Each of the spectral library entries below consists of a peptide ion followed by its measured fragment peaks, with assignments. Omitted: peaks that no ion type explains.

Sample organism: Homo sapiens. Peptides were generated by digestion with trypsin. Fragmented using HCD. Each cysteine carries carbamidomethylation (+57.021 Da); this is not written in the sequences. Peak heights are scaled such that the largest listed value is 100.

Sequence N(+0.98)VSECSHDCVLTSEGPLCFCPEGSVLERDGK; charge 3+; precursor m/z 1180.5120
187.108	15	a2
204.135	23	y2
215.103	8	b2
284.125	5	b3-H2O
475.264	13	y4
593.808	28	y11++
604.307	10	y5
673.824	18	y12++
702.283	5	b12++
717.390	19	y6
747.357	7	y13++
747.860	8	y13++ isotope
815.300	9	b7
816.458	6	y7
827.373	26	y14++
838.831	5	b15++
887.358	5	b16++
903.490	6	y8
930.327	16	b8
932.442	32	y16++
960.512	27	y9
960.952	54	y17++
1025.474	10	y18++
1068.990	23	y19++
1089.555	6	y10
1090.358	13	b9
1109.148	18	y29+++
1119.514	26	y20++
1142.171	9	y30+++
1168.599	5	y11-H2O
1174.509	19	precursor-H2O+++
1174.843	47	precursor-NH3+++
1176.056	17	y21++
1186.608	100	y11
1189.427	33	b10
1225.587	5	y22++
1302.510	48	b11
1305.607	11	y23++
1346.638	39	y12
1363.119	12	y24++
1385.547	14	b12-H2O
1403.559	22	b12
1431.648	13	y25++
1472.578	6	b13-H2O
1475.164	9	y26++
1475.666	19	y26++ isotope
1490.590	6	b13
1493.707	27	y13
1555.179	7	y27++
1601.621	11	b14-H2O
1619.633	27	b14
1653.737	18	y14
1663.217	6	y29++
1668.701	14	b29++
1676.654	25	b15
1863.875	5	y16
1886.791	10	b17
1920.895	7	y17
Conf.: 99%

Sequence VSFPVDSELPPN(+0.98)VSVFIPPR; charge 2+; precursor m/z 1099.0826
169.134	2	internal-PV-CO
175.119	2	y1
197.129	1	internal-PV
312.156	10	internal-PVD
316.167	2	b3-H2O
369.225	23	y3
399.189	2	internal-PVDS
409.210	1	internal-PPN(+0.98)V
413.220	2	b4-H2O
431.230	2	b4
445.194	2	internal-DSEL
459.225	3	internal-FPVD
482.310	2	y4
528.232	7	internal-PVDSE
530.299	1	b5
595.310	1	internal-PPN(+0.98)VSV
612.345	5	y11++
629.379	2	y5
641.316	12	internal-PVDSEL
645.326	2	b6
815.480	3	y7
843.391	3	b8-H2O
861.402	3	b8
914.549	5	y8
932.499	1	y17++
946.491	1	a9
956.475	4	b9-H2O
974.486	3	b9
1006.034	1	y18++
1029.576	2	y9
1126.629	6	y10
1223.683	100	y11
1336.767	13	y12
1465.809	4	y13
1552.841	5	y14
1667.870	5	y15
1766.938	1	y16
1863.991	2	y17
Conf.: 99%

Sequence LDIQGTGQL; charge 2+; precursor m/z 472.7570
101.071	37	Imm-Q
132.102	100	y1
201.124	37	a2
229.119	67	b2
242.150	60	y2-H2O
243.134	66	y2-NH3
287.135	20	internal-QGT
299.172	10	y3-H2O
300.156	81	y3-NH3
317.182	12	y3
342.203	30	b3
344.157	32	internal-QGTG
357.177	21	internal-DIQ
414.199	11	internal-DIQG
457.241	12	y5-H2O
470.262	23	b4
475.251	9	y5
585.299	14	y6-H2O
610.320	12	b6-H2O
667.342	13	b7-H2O
685.353	10	b7
795.401	13	b8-H2O
Conf.: 99%

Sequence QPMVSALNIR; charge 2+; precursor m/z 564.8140
175.119	4	y1
187.108	1	internal-VS
203.122	13	internal-MV-CO
208.108	14	b2-H2O
209.092	5	b2-NH3
231.117	2	internal-MV
288.204	2	y2
300.139	1	internal-MVS-H2O
318.149	1	internal-MVS
339.150	1	b3-H2O
340.134	27	b3-NH3
402.247	5	y3
438.218	1	b4-H2O
439.202	4	b4-NH3
500.785	1	y9++
515.331	8	y4
526.235	2	b5-NH3
555.810	100	precursor-H2O++
586.369	15	y5
655.390	1	y6-H2O
673.401	66	y6
772.469	15	y7
823.415	3	b8-H2O
903.509	29	y8
936.499	1	b9-H2O
Conf.: 99%